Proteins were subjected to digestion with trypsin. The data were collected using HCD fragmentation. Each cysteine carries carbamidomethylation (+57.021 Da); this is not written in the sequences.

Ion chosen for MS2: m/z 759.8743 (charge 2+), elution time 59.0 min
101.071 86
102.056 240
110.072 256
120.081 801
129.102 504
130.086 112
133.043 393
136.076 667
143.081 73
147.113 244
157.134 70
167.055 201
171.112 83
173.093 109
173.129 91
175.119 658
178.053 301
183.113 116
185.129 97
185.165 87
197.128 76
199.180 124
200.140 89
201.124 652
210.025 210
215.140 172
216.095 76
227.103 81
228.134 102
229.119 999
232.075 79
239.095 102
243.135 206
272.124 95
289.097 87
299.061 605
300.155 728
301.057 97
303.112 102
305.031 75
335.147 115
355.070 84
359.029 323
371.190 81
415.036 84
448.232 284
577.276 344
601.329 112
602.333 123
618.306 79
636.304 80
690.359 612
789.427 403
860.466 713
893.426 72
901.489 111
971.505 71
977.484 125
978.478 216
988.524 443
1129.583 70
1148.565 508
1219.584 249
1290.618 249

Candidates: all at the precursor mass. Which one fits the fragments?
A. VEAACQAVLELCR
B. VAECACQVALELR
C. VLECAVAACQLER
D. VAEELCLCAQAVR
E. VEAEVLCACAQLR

Best fit: A
Matched b and y ion counts: 14 for A, 5 for B, 1 for C, 5 for D and 5 for E.

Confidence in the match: 0.99
Matched peaks:
101.07,Imm-Q
102.06,Imm-E
133.04,Imm-C(cam)
143.08,AA internal
171.11,AV internal
175.12,y1
201.12,a2
215.14,LE-28 internal
229.12,b2
232.08,AC internal
243.14,LE internal
272.12,EAA internal
289.10,CQ internal
300.16,b3
303.11,AAC internal
335.15,y2
371.19,b4
448.23,y3
577.28,y4
690.36,y5
789.43,y6
860.47,y7
971.51,y8-17
988.52,y8
1148.57,y9
1219.58,y10
1290.62,y11